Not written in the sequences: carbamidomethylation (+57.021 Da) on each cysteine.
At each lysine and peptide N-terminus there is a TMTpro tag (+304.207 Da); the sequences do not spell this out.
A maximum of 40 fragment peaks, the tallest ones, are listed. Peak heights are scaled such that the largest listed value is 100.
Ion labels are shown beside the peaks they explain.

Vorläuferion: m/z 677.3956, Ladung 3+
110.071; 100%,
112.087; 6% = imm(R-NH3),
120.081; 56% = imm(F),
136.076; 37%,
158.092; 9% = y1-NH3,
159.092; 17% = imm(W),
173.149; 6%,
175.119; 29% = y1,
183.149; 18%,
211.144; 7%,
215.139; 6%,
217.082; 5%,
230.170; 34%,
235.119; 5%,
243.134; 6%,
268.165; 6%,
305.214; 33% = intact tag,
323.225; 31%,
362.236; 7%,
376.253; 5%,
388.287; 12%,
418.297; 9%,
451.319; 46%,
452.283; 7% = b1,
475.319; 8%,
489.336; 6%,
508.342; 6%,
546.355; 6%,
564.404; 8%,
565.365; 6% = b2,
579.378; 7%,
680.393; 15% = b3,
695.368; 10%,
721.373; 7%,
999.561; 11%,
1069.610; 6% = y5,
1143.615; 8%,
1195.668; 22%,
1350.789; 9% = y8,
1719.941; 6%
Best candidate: FLDPAIWFEKR (prob. 98%)
Calculated mass: 2029.1646 Da
Precursor error: +0.2 ppm
Source protein: Serine-protein kinase ATM (ATM, Q13315)
Taxon: Homo sapiens

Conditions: Species of origin: Homo sapiens. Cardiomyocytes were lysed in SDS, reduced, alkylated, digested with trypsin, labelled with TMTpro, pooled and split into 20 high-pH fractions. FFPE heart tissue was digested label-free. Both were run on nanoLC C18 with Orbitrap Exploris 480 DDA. Enzyme used for proteolysis: trypsin. Spectra were acquired by HCD fragmentation; the instrument was Orbitrap Exploris 480.